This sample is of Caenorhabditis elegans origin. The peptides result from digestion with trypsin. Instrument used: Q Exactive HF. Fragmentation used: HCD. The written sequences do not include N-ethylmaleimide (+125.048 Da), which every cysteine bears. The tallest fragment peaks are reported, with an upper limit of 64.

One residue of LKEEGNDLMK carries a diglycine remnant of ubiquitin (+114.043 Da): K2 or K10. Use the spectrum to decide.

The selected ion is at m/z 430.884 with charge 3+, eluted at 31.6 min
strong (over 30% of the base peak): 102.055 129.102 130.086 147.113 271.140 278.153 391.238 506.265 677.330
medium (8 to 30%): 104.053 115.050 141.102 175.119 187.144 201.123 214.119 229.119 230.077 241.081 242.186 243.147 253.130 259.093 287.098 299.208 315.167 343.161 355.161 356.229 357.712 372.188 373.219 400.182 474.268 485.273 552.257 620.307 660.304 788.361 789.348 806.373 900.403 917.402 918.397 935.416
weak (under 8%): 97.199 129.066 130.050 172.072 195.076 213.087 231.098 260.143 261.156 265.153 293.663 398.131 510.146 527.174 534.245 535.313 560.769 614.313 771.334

The site that agrees with y1 at 147.113, y2 at 278.153 and y4 at 506.265 is K2 and not K10. The modification is assigned to K2: LK[GG]EEGNDLMK.

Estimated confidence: very high, 99%
Assignments:
| m/z | ion |
|---|---|
| 102.055 | imm E |
| 104.053 | imm M |
| 129.102 | y1-H2O |
| 130.086 | y1-NH3 |
| 147.113 | y1 |
| 172.072 | GN internal |
| 201.123 | DL-CO internal |
| 229.119 | DL internal |
| 230.077 | ND internal |
| 231.098 | EE-CO internal |
| 241.081 | EE-H2O internal |
| 259.093 | EE internal |
| 260.143 | y2-H2O |
| 278.153 | y2 |
| 287.098 | GND internal |
| 343.161 | NDL internal |
| 356.229 | b2 |
| 372.188 | K[GG]E internal |
| 391.238 | y3 |
| 400.182 | GNDL internal |
| 485.273 | b3 |
| 506.265 | y4 |
| 614.313 | b4 |
| 620.307 | y5 |
| 660.304 | y6-NH3 |
| 677.330 | y6 |
| 788.361 | y7-H2O |
| 789.348 | y7-NH3 |
| 806.373 | y7 |
| 900.403 | b7 |
| 917.402 | y8-H2O |
| 935.416 | y8 |